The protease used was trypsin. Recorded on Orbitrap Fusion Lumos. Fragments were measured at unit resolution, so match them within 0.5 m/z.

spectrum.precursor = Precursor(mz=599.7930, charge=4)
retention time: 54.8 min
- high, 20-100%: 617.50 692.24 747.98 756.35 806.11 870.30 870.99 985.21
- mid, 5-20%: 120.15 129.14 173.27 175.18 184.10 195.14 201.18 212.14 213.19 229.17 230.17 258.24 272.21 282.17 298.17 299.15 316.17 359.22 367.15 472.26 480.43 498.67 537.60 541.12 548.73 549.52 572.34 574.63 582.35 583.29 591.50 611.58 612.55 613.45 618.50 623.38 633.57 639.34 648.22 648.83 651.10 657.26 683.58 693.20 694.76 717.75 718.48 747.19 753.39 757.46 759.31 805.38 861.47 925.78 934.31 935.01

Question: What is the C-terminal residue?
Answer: Arginine, R.

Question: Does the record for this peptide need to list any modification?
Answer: No.

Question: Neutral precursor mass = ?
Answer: Applying (m/z − 1.00728) × 4 yields 2395.143 Da.

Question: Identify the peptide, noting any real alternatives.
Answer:
- NNSLTQEVQSAQHQREELER - secure

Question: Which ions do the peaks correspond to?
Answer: 175.18 y1, 201.18 a2, 212.14 b2-NH3, 229.17 b2, 298.17 b3-H2O, 316.17 b3, 480.43 y7²⁺, 537.60 y13³⁺, 548.73 y8²⁺, 639.34 y10-H2O²⁺, 648.22 y10²⁺, 692.24 y11²⁺, 756.35 y12²⁺, 805.38 y13²⁺, 870.30 y14²⁺, 925.78 b16²⁺ or y15-NH3²⁺, 934.31 y15²⁺

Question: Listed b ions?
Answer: b2 and b3.

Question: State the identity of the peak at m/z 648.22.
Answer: Peak m/z 648.22 -> y10²⁺: the last 10 residues (AQHQREELER), charge 2+.

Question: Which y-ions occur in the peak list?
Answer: y1, y7, y8, y10, y11, y12, y13, y14 and y15.